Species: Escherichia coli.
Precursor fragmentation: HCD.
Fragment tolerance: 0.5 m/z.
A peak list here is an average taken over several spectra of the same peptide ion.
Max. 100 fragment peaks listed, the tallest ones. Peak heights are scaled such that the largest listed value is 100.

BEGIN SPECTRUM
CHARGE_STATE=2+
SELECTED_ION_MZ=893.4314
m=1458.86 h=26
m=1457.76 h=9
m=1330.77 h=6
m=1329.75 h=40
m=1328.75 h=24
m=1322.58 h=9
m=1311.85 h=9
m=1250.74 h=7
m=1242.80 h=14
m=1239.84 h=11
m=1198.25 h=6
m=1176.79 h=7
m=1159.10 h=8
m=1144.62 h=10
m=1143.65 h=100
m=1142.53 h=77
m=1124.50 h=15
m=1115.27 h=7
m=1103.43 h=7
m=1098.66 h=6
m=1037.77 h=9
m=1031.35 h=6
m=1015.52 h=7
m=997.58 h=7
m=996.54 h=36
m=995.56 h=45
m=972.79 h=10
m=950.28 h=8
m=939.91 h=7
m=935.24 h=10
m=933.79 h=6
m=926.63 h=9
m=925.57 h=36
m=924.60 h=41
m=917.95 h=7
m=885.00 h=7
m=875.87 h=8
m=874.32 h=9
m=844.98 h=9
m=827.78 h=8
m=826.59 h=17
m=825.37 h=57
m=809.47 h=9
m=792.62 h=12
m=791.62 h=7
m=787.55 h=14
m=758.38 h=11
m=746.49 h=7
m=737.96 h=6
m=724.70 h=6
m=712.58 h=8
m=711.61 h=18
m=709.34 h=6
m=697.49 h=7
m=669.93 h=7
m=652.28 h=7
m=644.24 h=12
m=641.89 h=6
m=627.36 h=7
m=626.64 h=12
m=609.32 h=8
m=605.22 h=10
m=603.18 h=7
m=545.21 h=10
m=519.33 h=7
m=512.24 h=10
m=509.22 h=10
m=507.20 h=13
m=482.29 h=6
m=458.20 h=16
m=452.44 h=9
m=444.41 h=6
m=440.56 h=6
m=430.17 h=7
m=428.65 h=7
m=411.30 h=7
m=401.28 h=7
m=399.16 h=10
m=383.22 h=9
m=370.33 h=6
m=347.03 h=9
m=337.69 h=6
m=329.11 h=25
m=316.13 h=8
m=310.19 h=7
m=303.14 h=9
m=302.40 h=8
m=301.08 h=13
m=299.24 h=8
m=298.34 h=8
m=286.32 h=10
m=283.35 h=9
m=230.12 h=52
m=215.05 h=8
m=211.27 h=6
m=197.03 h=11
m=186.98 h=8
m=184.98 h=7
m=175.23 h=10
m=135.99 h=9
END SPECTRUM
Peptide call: N(+0.98)NVESVFAVNGFGFAGR
Confidence: 0.55
Not ruled out: NN(+0.98)VESVFAVNGFGFAGR (0.45)
The peaks do not settle the modification site.
Labelled peaks (first sequence): 175.23 [y1]; 303.14 [y3]; 507.20 [y5]; 711.61 [y7]; 825.37 [y8]; 924.60 [y9]; 995.56 [y10]; 1142.53 [y11]; 1328.75 [y13]; 1457.76 [y14]; 230.12 [b2]; 329.11 [b3]; 458.20 [b4]; 545.21 [b5]; 644.24 [b6]; 215.05 [y2-NH3]; 627.36 [b6-NH3]; 301.08 [a3]; 430.17 [a4]; 712.58 [y7 13C]; 996.54 [y10 13C]